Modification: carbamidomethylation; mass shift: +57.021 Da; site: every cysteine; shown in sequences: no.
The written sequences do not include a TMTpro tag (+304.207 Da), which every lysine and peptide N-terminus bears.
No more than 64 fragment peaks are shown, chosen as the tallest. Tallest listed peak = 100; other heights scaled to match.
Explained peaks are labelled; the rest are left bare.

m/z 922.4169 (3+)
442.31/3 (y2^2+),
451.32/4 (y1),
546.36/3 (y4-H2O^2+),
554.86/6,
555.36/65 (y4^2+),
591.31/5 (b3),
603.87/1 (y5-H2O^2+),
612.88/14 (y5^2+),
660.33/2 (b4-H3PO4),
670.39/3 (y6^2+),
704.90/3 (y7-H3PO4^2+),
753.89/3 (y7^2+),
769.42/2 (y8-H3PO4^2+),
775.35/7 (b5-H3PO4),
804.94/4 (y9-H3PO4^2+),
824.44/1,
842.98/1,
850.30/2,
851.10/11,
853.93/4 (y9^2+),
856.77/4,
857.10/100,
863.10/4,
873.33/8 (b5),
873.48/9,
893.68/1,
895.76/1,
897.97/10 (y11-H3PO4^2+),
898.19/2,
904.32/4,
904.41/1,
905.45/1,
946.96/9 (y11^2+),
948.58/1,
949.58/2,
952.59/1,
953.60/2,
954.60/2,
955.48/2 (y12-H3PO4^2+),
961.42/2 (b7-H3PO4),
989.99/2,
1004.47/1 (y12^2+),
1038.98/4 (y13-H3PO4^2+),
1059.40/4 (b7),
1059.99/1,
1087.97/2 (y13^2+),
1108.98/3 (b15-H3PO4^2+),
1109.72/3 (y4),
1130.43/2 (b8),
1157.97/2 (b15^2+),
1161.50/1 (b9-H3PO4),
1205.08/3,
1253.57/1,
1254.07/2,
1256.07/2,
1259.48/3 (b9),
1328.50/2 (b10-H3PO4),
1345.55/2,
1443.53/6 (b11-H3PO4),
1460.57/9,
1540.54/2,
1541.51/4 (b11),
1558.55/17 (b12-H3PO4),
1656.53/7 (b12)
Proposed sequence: GNDS[+79.9663]DGEAES[+79.9663]DDPEKK - confident
Chemical formula: C89[13C]21H178N22[15N]6O49P2
Intensity explained: 54%
Cleavages seen: 11 of 15
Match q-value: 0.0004
From protein: Vacuolar protein sorting-associated protein 4B (Vps4b, P46467)
Residues: 99-114
Organism: Mus musculus
Measured neutral mass: 2764.229 Da
Stretches of unproven order: G1-D3, G6-E7, P13-E14

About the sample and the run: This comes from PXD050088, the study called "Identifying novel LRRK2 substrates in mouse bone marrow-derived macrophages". Material from Mus musculus was analysed. Experimental condition: material: bone marrow-derived macrophages. Enzyme: trypsin. Fragmentation was carried out by CID, with Orbitrap Eclipse as the instrument.